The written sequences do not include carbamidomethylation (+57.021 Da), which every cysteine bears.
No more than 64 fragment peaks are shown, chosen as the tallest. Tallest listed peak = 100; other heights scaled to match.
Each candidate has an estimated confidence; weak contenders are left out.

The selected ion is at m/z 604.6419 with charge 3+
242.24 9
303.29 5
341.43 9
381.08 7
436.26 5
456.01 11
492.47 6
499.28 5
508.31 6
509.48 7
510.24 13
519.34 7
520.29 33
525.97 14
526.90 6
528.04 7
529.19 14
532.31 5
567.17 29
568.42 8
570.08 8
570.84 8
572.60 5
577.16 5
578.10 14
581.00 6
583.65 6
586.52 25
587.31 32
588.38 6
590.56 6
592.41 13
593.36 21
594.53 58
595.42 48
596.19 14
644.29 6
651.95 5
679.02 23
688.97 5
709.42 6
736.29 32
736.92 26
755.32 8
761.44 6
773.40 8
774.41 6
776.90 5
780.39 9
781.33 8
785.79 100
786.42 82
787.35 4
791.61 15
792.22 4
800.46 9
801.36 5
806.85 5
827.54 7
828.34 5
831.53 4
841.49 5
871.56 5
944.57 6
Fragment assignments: y2 (303.29), y4 (529.19), y5 (644.29), y7 (800.46), y8 (871.56), y10++ (520.29), y11++ (578.10), y13++ (679.02), y14++ (736.29), y15++ (785.79), y16+++ (567.17), b2 (242.24), b3 (341.43), b7 (773.40), y7 isotope (801.36)
Proposed peptides:
1. LKVDSDDPAAGVDPEKR [confident]
PTMs: none; Calculated mass: 1810.9061 Da; Mass error: -1.2 ppm; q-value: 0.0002; Taxon: Ceratopteris richardii; Observed mass: 1810.904 Da

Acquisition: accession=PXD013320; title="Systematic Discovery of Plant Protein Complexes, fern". The sample under study is from Ceratopteris richardii. Native protein complexes of fern (Ceratopteris richardii) frond extract were separated by size exclusion chromatography to profile co-fractionating proteins. Runs are consecutive fractions of a single separation, with no treatment comparison. Experimental condition: run type: fraction series; material: frond extract; extract: native extract, size exclusion chromatography. Protease used: trypsin. The peptides were measured on Orbitrap Fusion. MS2 resolution: low (0.5 m/z tolerance).